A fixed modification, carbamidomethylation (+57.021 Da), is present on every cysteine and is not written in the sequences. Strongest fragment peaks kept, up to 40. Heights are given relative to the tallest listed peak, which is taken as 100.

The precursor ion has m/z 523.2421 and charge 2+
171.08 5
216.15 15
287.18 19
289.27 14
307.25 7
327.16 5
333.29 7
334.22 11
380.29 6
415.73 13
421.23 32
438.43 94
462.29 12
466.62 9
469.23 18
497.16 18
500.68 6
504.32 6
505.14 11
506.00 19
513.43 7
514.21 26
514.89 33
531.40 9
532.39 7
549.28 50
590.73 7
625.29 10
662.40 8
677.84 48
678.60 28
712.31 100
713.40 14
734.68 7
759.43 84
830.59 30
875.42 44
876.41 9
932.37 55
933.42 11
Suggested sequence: IGYYQNCK
Probability: 99%
Could also be: none close
Calculated monoisotopic mass: 1044.4699 Da
Cleavages seen: 6 of 7
Neutral mass: 1044.470 Da
Cleavage: one end was not made by the enzyme
Fragment matches:
171.08 5 b2
216.15 15 ?
287.18 19 ?
289.27 14 ?
307.25 7 y2
327.16 5 ?
333.29 7 ?
334.22 11 b3
380.29 6 ?
415.73 13 ?
421.23 32 y3
438.43 94 y6(2+)
462.29 12 ?
466.62 9 y7(2+)
469.23 18 a4
497.16 18 b4
500.68 6 ?
504.32 6 ?
505.14 11 ?
506.00 19 ?
513.43 7 ?
514.21 26 parent-18(2+)
514.89 33 ?
531.40 9 ?
532.39 7 ?
549.28 50 y4
590.73 7 ?
625.29 10 b5
662.40 8 ?
677.84 48 ?
678.60 28 ?
712.31 100 y5
713.40 14 y5 M+1
734.68 7 ?
759.43 84 ?
830.59 30 ?
875.42 44 y6
876.41 9 y6 M+1
932.37 55 y7
933.42 11 y7 M+1

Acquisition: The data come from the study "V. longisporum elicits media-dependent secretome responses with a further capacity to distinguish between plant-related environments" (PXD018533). Source species: Verticillium longisporum. Sample details: strain: Vl43; material: culture supernatant (exoproteome); medium: simulated xylem medium; time: 4 days in test medium after 4 days pre-culture. The protein sample was treated with trypsin for digestion. Note that the data were acquired on LTQ Orbitrap Velos with CID fragmentation. Fragment tolerance: 0.5 m/z.